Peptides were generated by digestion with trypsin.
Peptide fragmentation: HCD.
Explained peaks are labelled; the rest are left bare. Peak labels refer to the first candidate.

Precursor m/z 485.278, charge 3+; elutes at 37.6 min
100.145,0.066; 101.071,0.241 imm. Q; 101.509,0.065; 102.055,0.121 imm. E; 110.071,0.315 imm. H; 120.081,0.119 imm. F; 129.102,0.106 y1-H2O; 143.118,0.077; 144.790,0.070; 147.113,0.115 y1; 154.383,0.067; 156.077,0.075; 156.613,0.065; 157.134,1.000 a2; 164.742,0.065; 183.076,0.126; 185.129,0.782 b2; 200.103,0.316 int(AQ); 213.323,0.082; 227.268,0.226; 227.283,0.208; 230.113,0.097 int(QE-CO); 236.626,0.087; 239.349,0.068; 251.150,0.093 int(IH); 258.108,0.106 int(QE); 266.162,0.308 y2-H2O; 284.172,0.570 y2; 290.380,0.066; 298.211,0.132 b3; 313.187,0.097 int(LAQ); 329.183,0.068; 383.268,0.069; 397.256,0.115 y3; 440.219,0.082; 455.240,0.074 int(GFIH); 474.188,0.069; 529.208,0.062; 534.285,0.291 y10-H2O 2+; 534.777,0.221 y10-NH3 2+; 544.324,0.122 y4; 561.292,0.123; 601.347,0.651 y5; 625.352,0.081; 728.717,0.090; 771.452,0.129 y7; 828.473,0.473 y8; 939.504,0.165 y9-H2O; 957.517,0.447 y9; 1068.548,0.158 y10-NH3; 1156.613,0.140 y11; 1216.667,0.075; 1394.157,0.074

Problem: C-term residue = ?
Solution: Lysine, symbol K.

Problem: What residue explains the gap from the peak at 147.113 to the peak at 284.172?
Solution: The spacing comes out at 137.059. That corresponds to histidine (H), residue mass 137.059.

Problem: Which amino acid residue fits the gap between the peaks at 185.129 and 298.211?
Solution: Here the gap is 113.082, a match for leucine or isoleucine (L/I) with its residue mass of 113.084.

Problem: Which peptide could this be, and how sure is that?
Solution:
* IALAQEGGIGFIHK (prob. 99%)

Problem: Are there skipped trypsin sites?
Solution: No, none.

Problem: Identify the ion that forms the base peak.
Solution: m/z 157.134 is a2: the first 2 residues (IA), charge 1+, minus CO.

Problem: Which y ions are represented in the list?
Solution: y1, y2, y3, y4, y5, y7, y8, y9 and y11.

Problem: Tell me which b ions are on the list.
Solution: b2 and b3.